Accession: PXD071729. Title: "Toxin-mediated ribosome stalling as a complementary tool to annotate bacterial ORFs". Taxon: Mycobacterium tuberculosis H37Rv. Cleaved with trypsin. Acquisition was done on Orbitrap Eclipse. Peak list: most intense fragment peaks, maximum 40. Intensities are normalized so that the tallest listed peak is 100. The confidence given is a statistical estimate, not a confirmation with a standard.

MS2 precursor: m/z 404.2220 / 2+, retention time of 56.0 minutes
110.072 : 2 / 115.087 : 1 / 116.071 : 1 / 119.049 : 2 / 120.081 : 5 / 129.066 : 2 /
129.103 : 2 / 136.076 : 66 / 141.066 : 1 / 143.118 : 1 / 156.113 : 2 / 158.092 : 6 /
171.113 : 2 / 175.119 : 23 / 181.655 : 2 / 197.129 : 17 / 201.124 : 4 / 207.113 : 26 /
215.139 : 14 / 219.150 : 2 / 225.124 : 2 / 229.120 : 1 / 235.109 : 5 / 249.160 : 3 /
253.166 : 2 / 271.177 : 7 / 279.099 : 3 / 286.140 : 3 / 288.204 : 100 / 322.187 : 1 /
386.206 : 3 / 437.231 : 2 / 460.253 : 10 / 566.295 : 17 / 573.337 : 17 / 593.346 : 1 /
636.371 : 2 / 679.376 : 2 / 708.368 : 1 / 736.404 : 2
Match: AYLGDLR (confident, 98%)
Molecular formula: C36H58N10O11 | Theoretical neutral mass: 806.4287 Da | Precursor mass error: +1.0 ppm | Matched intensity: 75% | Cleavages seen: 5 of 6 | From protein: Tyrosine recombinase XerC (xerC, P9WF35) | Residues: 25-31 | Neutral mass: 806.429 Da | Residues the ladder does not order: G4-D5
Assigned peaks: {"immonium Y": 136.076, "internal-LG-CO": 143.118, "y1-NH3": 158.092, "internal-LG": 171.113, "y1": 175.119, "internal-DL-CO": 201.124, "a2": 207.113, "internal-DL": 229.120, "b2": 235.109, "y2-NH3": 271.177, "internal-LGD": 286.140, "y2": 288.204, "y3-NH3": 386.206, "y4": 460.253, "y5": 573.337, "y6": 736.404}